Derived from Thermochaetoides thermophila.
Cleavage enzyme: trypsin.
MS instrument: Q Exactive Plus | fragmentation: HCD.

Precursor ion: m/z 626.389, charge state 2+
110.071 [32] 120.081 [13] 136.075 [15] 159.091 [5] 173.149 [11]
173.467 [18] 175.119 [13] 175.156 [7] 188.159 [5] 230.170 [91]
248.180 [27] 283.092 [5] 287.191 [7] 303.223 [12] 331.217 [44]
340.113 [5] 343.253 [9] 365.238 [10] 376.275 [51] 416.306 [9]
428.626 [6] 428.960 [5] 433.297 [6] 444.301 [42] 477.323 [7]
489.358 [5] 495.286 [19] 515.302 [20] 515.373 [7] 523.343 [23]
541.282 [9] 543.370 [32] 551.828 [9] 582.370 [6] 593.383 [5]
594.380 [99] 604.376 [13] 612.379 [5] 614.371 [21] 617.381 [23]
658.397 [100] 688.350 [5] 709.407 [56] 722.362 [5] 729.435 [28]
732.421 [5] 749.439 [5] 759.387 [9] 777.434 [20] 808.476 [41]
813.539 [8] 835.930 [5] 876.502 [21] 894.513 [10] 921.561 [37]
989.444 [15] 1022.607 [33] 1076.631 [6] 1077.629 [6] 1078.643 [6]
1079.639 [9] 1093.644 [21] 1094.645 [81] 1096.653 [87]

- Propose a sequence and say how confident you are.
  [+229.1629]-TLVDAFK[+229.1629] [confident]

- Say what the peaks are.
  376.275  y1
523.343  y2
594.380  y3
709.407  y4
808.476  y5
921.561  y6
331.217  b1
444.301  b2
543.370  b3
658.397  b4
729.435  b5
876.502  b6
303.223  a1
416.306  a2
515.373  a3
617.381  precursor-H2O^2
120.081  imm. F
230.170  whole tag

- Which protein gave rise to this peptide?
  Mmc1 C-terminal domain-containing protein (CTHT_0065250, G0SG69, Chaetomium thermophilum), residues 633 to 639.

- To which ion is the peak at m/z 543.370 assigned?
  That's b3 at m/z 543.370, in other words the first 3 residues (TLV), charge 1+.

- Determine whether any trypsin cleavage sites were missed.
  The peptide contains none.